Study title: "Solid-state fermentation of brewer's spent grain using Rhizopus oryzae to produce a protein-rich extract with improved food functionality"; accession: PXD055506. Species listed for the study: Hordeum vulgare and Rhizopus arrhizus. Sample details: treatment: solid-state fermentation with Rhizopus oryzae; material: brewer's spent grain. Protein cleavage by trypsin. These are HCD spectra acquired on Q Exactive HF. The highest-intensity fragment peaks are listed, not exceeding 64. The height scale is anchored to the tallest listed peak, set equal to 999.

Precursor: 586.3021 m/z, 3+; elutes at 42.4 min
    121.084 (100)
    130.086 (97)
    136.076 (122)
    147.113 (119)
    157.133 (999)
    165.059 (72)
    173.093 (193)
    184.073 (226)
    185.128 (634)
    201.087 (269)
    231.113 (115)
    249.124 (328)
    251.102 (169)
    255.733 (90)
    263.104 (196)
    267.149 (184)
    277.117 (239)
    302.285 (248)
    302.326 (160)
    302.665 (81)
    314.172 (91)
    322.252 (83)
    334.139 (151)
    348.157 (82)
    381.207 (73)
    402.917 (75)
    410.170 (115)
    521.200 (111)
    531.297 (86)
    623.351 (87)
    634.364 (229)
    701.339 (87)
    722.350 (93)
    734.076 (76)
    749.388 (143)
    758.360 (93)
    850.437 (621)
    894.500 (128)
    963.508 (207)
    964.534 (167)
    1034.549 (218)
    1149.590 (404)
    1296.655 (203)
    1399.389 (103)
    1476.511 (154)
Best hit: LAEFFDAITDRPSFK (prob. 99%)
Modified residues: none
Chemical formula: C82H121N19O24
Mass error: +0.7 ppm
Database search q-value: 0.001
Protein: Glutathione S-transferase (G6F51_003501, A0A9P6YHP7)
Organism: Rhizopus oryzae
Neutral mass: 1755.884 Da
Peak annotations:
ion	m/z
y1-NH3	130.086
y1	147.113
a2	157.133
internal-AE-CO	173.093
b2	185.128
internal-AE	201.087
internal-EF-CO	249.124
internal-FD	263.104
internal-EF	277.117
b3	314.172
internal-FDA	334.139
internal-AEF	348.157
y3	381.207
internal-FFD	410.170
y5	634.364
y6	749.388
y7	850.437
y8	963.508
y9	1034.549
y10	1149.590
y11	1296.655